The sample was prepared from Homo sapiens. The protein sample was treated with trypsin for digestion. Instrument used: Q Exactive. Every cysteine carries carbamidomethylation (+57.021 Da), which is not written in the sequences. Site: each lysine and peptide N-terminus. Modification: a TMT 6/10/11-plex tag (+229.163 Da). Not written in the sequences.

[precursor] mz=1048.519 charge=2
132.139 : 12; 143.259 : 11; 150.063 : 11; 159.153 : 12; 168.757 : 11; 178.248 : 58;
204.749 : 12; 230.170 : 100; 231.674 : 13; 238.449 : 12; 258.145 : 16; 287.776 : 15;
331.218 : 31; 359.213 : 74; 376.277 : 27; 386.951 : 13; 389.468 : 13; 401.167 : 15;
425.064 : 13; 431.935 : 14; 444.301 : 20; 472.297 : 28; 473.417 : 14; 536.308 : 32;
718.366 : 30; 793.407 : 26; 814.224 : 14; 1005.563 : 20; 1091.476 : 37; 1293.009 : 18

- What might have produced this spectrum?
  {"ELMDEEDVLQECK": 0.99}

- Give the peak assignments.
  cleaved tag at 230.17, a1+ at 331.22, b1+ at 359.21, y1+ at 376.28, a2+ at 444.30, b2+ at 472.30, y2+ at 536.31, b4+ at 718.37, y4+ at 793.41, y6+ at 1005.56, b7+ at 1091.48